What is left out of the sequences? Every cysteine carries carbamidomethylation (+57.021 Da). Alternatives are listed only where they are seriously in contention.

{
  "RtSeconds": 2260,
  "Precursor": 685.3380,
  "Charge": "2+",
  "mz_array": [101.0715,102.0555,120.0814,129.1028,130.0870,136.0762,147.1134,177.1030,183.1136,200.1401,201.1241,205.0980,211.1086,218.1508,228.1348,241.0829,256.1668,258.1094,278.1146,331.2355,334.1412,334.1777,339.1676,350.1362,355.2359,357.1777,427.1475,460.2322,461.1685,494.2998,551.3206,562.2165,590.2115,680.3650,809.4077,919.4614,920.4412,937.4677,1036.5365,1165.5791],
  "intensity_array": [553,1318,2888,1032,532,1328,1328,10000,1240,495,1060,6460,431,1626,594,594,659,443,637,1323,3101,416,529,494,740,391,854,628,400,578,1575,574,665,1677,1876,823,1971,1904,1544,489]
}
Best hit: GFEVQEEGYLAK [firm, 99%]
Modified residues: none | Elemental formula: C62H92N14O21 | Calculated mass: 1368.6561 Da | Mass error: +3.9 ppm | Explained intensity: 88% | Bonds covered: 10 of 11 | Order not fixed by the main ion series: G1-F2
Annotation:
- immonium Q, 101.0715
- immonium E, 102.0555
- immonium F, 120.0814
- y1-H2O+, 129.1028
- y1-NH3+, 130.0870
- immonium Y, 136.0762
- y1+, 147.1134
- a2+, 177.1030
- y2-H2O+, 200.1401
- y2-NH3+, 201.1241
- b2+, 205.0980
- y2+, 218.1508
- VQ internal, 228.1348
- QE internal, 258.1094
- y3+, 331.2355
- b3+, 334.1412
- GYL internal, 334.1777
- EVQ-H2O internal, 339.1676
- EGY internal, 350.1362
- EVQ internal, 357.1777
- y8-H2O++, 460.2322
- y4+, 494.2998
- y5+, 551.3206
- y6+, 680.3650
- y7+, 809.4077
- y8-H2O+, 919.4614
- y8-NH3+, 920.4412
- y8+, 937.4677
- y9+, 1036.5365
- y10+, 1165.5791

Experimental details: The sample was prepared from Homo sapiens. MS2 fragmentation method: HCD.